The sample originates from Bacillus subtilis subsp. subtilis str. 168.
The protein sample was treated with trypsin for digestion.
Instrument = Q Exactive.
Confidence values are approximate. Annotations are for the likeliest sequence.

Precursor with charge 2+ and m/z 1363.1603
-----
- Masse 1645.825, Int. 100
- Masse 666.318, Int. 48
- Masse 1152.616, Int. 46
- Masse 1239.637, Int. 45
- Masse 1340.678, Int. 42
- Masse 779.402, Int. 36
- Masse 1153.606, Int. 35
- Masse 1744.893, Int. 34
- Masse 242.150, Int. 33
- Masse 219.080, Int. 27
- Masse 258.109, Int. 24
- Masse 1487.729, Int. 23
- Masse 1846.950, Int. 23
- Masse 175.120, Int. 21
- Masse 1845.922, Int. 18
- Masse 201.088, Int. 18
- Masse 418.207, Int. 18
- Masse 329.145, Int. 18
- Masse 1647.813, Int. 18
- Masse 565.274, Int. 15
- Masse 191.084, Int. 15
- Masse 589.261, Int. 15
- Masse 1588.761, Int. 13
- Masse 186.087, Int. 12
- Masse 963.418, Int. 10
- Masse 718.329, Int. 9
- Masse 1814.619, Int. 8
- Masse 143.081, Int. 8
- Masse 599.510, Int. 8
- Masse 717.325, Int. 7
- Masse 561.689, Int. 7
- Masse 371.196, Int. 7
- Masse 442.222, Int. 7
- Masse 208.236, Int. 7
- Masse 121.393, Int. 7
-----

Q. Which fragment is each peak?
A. 175.12 is y1 +R; 418.21 is y3 +NE; 565.27 is y4 +F; 666.32 is y5 +T; 779.40 is y6 +I; 1152.62 is y9 +PYI; 1239.64 is y10 +S; 1340.68 is y11 +T; 1487.73 is y12 +F; 1645.83 is y14 +GT; 1744.89 is y15 +V; 1845.92 is y16 +T; 219.08 is b2 +SM; 589.26 is b5 +LQE; 717.33 is b7 +AG; 963.42 is b9-H2O; 191.08 is a2; 201.09 is int(EA); 242.15 is int(LQ); 258.11 is int(QE); 329.15 is int(QEA)

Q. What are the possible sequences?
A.
1. SMLQEAGYTVGTFTSPYIITFNER: 99%

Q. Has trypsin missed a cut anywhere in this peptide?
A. None present.

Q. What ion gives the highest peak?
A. The signal at m/z 1645.825 is annotated y14: the last 14 residues (GTFTSPYIITFNER), charge 1+.